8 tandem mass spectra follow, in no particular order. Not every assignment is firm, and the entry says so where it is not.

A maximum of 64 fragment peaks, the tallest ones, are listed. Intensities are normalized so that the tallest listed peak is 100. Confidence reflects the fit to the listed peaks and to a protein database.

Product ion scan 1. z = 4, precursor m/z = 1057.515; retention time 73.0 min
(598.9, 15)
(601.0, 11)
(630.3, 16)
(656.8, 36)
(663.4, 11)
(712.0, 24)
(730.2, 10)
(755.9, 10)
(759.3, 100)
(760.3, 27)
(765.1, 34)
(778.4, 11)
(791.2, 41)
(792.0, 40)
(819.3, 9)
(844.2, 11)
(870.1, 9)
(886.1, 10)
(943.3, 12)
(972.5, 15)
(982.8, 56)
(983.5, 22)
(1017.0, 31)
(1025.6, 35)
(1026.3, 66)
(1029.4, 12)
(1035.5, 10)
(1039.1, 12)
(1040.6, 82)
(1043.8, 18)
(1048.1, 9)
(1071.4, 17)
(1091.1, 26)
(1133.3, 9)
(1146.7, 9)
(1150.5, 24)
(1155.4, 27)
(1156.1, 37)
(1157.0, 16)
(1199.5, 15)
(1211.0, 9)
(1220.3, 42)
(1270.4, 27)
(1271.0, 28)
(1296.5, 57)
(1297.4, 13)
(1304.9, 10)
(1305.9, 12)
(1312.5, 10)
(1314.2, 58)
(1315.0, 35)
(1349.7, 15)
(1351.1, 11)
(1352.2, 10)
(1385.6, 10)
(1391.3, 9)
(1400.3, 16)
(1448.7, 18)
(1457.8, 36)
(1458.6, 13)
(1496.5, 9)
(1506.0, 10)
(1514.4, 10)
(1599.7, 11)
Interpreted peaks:
- 598.9: y10^2
- 663.4: y11^2 +E
- 712.0: y12^2 +P
- 870.1: y15^2 +TSQ
- 1040.6: y18^2 +DPE
- 1091.1: y19^2 +T
- 1220.3: y21^2 +EE
- 1271.0: y22^2 +T
- 1314.2: y23^2 +S
- 1349.7: y24^2 +A
- 1400.3: y25^2 +T
- 1457.8: y26^2 +D
- 972.5: y26^3
- 1514.4: y27^2 +L
- 630.3: b4
- 759.3: b5 +E
- 1599.7: b13
- 760.3: b5+i
Matches: {"[TMT6plex]-TLSVEPSQQLDTASTEETDPETSQPEPNRPSELDLR at M+1": 0.85, "another sequence or form": 0.15}
Chemical formula: C173[13C]4H286N47[15N]O71
Cleavages seen: 15 of 35

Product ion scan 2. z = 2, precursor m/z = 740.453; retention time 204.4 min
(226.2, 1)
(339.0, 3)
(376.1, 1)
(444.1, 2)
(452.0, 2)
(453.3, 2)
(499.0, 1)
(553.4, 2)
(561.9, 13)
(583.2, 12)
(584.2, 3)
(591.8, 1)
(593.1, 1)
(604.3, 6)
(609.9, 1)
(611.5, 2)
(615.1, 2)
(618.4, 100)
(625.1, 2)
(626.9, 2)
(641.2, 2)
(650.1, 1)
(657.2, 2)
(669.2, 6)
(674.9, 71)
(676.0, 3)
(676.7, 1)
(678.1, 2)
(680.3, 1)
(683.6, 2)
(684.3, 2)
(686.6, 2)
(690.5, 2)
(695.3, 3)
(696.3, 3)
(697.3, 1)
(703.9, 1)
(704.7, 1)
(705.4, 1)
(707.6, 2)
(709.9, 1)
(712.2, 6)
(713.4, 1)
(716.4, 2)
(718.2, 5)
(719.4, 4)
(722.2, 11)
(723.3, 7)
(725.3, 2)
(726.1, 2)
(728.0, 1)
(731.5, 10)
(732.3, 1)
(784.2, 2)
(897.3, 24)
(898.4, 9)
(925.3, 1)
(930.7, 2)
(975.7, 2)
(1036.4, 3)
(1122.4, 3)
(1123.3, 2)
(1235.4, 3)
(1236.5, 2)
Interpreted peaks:
- 583.2: y5
- 1036.4: y9
- 444.1: b2 +[TMT6plex]-IT
- 897.3: b6
- 1122.4: b8 +PQ
- 1235.4: b9 +I
- 731.5: precursor-H2O^2
- 584.2: y5+i
- 898.4: b6+i
- 1123.3: b8+i
- 1236.5: b9+i
Matches: {"[TMT6plex]-ITPENLPQILL": 0.70, "another sequence or form": 0.30}

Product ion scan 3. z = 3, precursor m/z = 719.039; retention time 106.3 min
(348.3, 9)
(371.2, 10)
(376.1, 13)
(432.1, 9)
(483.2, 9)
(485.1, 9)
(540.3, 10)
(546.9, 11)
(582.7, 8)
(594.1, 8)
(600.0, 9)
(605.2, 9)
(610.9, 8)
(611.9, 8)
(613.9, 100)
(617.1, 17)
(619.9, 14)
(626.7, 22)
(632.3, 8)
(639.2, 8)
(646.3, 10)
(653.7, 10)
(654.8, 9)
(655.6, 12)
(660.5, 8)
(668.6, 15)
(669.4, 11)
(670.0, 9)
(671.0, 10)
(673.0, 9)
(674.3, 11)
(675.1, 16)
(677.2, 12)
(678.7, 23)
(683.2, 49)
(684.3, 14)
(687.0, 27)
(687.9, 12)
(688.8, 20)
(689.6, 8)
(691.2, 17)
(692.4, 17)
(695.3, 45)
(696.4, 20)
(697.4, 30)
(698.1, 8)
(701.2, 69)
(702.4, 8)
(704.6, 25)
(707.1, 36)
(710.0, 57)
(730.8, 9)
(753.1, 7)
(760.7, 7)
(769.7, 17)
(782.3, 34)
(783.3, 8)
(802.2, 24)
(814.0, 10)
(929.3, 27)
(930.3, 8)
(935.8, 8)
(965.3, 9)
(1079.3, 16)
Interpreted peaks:
- 371.2: y3 +PVR
- 485.1: y4 +N
- 695.3: y6 +PL
- 348.3: y6^2
- 782.3: y7 +S
- 929.3: y8 +F
- 802.2: b5
- 965.3: b6 +Y
- 1079.3: b7 +N
- 613.9: b8^2 +F
- 730.8: b10^2 +FS
- 432.1: a2
- 677.2: y11^2 or y6-H2O
- 696.4: y6+i
- 783.3: y7+i
- 930.3: y8+i
Matches: {"[TMT6plex]-TENDIYNFFSPLNPVR": 0.99}
Chemical formula: C96[13C]4H148N23[15N]O29
Cleavages seen: 8 of 15
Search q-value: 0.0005

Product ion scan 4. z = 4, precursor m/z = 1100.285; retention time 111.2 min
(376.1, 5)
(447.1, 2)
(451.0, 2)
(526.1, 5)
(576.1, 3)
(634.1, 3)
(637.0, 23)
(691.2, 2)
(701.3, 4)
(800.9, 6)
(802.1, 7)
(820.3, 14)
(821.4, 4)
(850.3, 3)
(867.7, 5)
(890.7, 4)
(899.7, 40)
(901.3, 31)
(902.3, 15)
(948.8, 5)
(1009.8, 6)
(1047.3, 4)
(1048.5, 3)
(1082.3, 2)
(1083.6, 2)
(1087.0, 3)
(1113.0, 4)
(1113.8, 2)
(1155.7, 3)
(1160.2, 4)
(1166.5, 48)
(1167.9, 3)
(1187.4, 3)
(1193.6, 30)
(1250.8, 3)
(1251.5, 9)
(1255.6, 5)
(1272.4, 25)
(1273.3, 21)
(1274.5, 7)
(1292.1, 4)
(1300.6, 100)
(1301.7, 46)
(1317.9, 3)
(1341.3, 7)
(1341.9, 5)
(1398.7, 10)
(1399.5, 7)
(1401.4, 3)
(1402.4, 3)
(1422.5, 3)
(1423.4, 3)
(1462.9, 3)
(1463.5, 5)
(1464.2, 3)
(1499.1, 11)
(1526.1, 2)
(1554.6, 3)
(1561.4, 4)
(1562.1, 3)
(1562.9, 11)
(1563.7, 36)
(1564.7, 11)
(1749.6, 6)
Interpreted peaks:
- 376.1: y1 +K[TMT6plex]
- 447.1: y2 +A
- 576.1: y3 +E
- 691.2: y4 +D
- 820.3: y5 +E
- 1047.3: y7 +NI
- 1272.4: y9 +PQ
- 637.0: y9^2
- 1401.4: y10 +E
- 701.3: y10^2
- 1422.5: y23^2
- 1166.5: y29^3
- 634.1: b4
- 901.3: b7 +PAV
- 1251.5: b21^2
- 1300.6: b22^2 +V
- 1398.7: b24^2 +PV
- 1462.9: b25^2 +E
- 1499.1: b26^2 +A
- 1563.7: b27^2 +E
- 1193.6: y30-NH3^3 or y30-H2O^3
- 821.4: y5+i
- 902.3: b7+i
- 1273.3: y9+i
- 1402.4: y10+i
Matches: {"[TMT6plex]-STSEPAVPPEEAEPHTEPEEQVPVEAEPQNIEDEAK[TMT6plex] at M+1": 0.70, "[TMT6plex]-STSEPAVPPEEAEPHTEPEEQ[Deamidated]VPVEAEPQNIEDEAK[TMT6plex]": 0.10, "another sequence or form": 0.20}

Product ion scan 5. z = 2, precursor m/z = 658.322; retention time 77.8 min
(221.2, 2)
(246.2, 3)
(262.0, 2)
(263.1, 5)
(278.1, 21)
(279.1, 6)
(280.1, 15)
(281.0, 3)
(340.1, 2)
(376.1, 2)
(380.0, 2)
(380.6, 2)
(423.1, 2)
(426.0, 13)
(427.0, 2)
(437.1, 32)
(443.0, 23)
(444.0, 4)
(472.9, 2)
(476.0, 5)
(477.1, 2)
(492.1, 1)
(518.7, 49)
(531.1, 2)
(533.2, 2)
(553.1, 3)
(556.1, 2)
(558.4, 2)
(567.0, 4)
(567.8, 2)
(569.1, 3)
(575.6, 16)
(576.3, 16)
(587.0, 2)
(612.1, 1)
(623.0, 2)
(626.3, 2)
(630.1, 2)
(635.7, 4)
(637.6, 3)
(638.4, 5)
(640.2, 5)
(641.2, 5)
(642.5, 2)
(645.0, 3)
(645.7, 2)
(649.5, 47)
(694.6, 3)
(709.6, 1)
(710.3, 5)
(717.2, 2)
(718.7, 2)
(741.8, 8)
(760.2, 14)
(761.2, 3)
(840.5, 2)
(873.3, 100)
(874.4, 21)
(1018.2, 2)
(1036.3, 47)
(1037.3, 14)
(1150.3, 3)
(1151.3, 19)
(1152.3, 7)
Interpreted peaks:
- 280.1: y2 +NF
- 443.0: y3 +Y
- 556.1: y4 +I
- 531.1: b3 +[TMT6plex]-ATE
- 760.2: b5 +ND
- 873.3: b6 +I
- 1036.3: b7 +Y
- 262.0: y2-H2O
- 426.0: y3-NH3
- 649.5: precursor-H2O^2
- 427.0: y3-NH3+i
- 444.0: y3+i
- 761.2: b5+i
- 874.4: b6+i
- 1037.3: b7+i
Matches: {"[TMT6plex]-ATENDIYNF": 0.99}
Chemical formula: C56[13C]4H87N12[15N]O20
Cleavages seen: 4 of 8
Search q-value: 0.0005

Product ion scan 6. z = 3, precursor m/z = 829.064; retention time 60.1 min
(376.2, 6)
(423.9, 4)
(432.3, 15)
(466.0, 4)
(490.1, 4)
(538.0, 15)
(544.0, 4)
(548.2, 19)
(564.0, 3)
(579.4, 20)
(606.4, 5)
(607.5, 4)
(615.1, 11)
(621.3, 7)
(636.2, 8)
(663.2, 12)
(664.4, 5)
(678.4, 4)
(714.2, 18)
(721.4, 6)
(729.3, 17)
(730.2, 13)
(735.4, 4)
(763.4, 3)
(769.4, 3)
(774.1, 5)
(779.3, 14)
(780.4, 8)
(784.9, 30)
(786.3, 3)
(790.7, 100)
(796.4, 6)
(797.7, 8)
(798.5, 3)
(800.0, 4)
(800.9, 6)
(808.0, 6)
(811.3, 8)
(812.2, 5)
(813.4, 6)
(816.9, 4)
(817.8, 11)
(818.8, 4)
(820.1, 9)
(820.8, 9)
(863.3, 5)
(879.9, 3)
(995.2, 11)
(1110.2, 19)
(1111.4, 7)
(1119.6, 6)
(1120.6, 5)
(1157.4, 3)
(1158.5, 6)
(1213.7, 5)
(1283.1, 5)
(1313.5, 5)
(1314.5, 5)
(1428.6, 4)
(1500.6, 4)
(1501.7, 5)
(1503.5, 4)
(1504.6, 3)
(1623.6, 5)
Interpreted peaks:
- 376.2: y1 +K[TMT6plex]
- 863.3: y5
- 432.3: y5^2
- 538.0: y7^2 +PN
- 621.3: y8^2 +S[Phospho]
- 721.4: y10^2 +LS
- 579.4: b9^2
- 729.3: y11-H3PO4^2
Matches: {"[TMT6plex]-NGNTNSLNLSS[Phospho]PNPM[Oxidation]ENK[TMT6plex]": 0.90, "[TMT6plex]-NGNTNSLNLS[Phospho]SPNPM[Oxidation]ENK[TMT6plex]": 0.05}
Chemical formula: C93[13C]8H168N27[15N]2O39PS
Cleavages seen: 6 of 17
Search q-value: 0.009

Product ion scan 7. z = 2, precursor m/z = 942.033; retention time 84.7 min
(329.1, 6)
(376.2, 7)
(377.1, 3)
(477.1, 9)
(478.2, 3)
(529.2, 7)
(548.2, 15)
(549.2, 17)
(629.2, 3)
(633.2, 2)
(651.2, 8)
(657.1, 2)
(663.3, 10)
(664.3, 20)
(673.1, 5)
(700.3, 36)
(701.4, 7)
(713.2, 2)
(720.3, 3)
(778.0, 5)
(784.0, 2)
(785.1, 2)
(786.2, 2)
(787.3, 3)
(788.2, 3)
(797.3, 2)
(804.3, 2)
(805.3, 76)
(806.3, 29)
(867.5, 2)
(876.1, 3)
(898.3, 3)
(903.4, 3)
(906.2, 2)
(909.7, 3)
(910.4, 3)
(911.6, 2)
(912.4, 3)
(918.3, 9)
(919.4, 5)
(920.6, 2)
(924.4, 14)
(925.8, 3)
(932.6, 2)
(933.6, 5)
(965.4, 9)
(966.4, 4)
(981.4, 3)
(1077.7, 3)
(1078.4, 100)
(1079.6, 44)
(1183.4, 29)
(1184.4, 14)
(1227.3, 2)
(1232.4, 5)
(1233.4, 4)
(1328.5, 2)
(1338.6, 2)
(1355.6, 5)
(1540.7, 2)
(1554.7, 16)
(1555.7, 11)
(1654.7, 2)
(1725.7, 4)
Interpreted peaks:
- 329.1: y3 +PVN
- 651.2: y7
- 805.3: y9 +PG
- 918.3: y10 +L
- 1183.4: y13 +PPA
- 629.2: b4
- 700.3: b5 +A
- 797.3: b6 +P
- 965.4: b8 +PA
- 1078.4: b9 +L
- 1232.4: b11 +PG
- 1554.7: b15
- 633.2: y7-H2O
- 787.3: y9-H2O
- 788.2: y9-NH3
- 701.4: b5+i
- 806.3: y9+i
- 919.4: y10+i
- 966.4: b8+i
- 1079.6: b9+i
- 1184.4: y13+i
- 1233.4: b11+i
- 1555.7: b15+i
Matches: {"[TMT6plex]-TVQAAPPALPGPPGAPVN": 0.90}
Chemical formula: C83[13C]4H140N21[15N]O24
Cleavages seen: 7 of 17
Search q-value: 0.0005

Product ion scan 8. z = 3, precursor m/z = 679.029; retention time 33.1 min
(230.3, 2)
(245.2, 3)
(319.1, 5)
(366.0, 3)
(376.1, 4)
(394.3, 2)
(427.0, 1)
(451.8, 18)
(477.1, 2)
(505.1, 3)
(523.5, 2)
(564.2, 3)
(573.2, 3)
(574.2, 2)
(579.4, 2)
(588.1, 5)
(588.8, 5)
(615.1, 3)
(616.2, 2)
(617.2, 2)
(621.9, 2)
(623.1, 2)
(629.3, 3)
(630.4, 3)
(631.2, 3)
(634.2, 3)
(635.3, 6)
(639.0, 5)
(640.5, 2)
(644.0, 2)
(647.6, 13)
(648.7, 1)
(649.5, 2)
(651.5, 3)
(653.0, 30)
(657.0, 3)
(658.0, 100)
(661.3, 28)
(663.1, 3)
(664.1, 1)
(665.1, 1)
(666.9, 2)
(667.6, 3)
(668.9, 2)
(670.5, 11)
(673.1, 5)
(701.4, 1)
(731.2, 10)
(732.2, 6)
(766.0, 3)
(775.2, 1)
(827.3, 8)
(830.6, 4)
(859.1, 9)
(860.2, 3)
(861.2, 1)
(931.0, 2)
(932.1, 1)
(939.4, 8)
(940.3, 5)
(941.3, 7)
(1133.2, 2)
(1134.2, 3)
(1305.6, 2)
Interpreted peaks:
- 376.1: y1 +K[TMT6plex]
- 505.1: y2 +E
- 634.2: y3 +E
- 731.2: y4 +P
- 366.0: y4^2
- 658.0: b2 +[TMT6plex]-K[TMT6plex]A
- 394.3: b3^2 +E
- 451.8: b4^2 +N[Deamidated]
- 588.1: b7^2 +GSE
- 653.0: b8^2 +E
- 766.0: b10^2 +PE
- 941.3: b5-H2O
- 630.4: a2
- 732.2: y4+i
Matches: {"[TMT6plex]-K[TMT6plex]AEN[Deamidated]GSEEPEEK[TMT6plex]": 0.98}
Chemical formula: C78[13C]12H146N17[15N]3O32
Cleavages seen: 8 of 11
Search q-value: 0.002

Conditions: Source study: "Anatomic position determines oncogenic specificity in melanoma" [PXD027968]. The biological source of the sample is Homo sapiens. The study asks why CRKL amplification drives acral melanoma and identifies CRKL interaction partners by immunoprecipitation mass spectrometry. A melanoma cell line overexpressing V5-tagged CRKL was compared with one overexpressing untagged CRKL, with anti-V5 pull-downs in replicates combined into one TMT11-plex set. The sample: strain: WM3918; material: melanoma cells; genotype: CRKL overexpression; extract: anti-V5 immunoprecipitation; multiplexed groups: V5-tagged CRKL bait (6 replicates) and untagged CRKL control (5 replicates). The proteins underwent trypsin digestion. MS/MS on Orbitrap Fusion Lumos, fragmentation by CID. Low-resolution MS/MS; allow 0.5 m/z on fragment masses.